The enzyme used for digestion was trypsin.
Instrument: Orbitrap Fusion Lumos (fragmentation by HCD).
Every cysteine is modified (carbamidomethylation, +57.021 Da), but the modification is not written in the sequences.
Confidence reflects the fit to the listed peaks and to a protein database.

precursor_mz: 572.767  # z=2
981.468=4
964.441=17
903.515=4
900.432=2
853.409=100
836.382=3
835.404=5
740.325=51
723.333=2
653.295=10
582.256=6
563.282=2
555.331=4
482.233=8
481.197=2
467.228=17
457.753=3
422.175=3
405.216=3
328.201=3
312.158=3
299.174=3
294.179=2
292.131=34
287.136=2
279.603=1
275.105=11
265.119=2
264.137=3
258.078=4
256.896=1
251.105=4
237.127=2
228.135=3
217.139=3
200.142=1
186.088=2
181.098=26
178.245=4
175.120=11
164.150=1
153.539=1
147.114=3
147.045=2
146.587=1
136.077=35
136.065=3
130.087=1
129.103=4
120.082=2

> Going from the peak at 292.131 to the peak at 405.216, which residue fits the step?
The difference is 113.085, which corresponds to leucine or isoleucine (L/I), residue mass 113.084.

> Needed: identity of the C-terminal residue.
R = arginine.

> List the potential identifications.
YQLSADYER (secure)

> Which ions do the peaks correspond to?
175.120: y1+, 467.228: y3+, 582.256: y4+, 653.295: y5+, 740.325: y6+, 853.409: y7+, 981.468: y8+, 292.131: b2+, 405.216: b3+, 563.282: b5+, 287.136: y2-NH3+, 835.404: y7-H2O+, 836.382: y7-NH3+, 964.441: y8-NH3+, 482.233: y8-H2O++, 275.105: b2-NH3+, 264.137: a2+, 136.077: Y immonium